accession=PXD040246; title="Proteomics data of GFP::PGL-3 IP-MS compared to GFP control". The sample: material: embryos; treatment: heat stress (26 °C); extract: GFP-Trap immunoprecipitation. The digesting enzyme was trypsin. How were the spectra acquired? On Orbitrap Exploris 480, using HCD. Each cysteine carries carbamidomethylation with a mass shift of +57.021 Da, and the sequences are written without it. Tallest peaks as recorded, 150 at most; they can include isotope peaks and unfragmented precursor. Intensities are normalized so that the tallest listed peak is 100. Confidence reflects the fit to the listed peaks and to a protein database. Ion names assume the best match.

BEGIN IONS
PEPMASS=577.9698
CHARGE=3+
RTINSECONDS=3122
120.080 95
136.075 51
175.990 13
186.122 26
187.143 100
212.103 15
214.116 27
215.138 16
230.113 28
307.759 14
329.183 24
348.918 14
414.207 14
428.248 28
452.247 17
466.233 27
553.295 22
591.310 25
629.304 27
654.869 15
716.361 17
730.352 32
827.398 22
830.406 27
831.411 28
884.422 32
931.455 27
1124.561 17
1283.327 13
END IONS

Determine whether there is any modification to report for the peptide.
Negative.

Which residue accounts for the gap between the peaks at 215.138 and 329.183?
Observed 114.045, residue mass 114.043, matched to asparagine (N).

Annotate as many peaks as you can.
{"120.08": "imm(F)", "136.08": "imm(Y)", "186.12": "int NV-CO", "187.14": "a2", "214.12": "int NV", "215.14": "b2", "329.18": "b3", "428.25": "b4", "452.25": "y4", "466.23": "y8++", "553.30": "y5", "591.31": "b5", "716.36": "y6", "830.41": "y7", "831.41": "y7 13C", "931.46": "y8", "1124.56": "y10-NH3"}

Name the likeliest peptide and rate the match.
TINVYPLTNYTFGTK
Conf.: almost certain, 99%

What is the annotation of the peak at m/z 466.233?
What appears at m/z 466.233 is y8++, namely the last 8 residues (TNYTFGTK), charge 2+.

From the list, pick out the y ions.
y4, y5, y6, y7 and y8.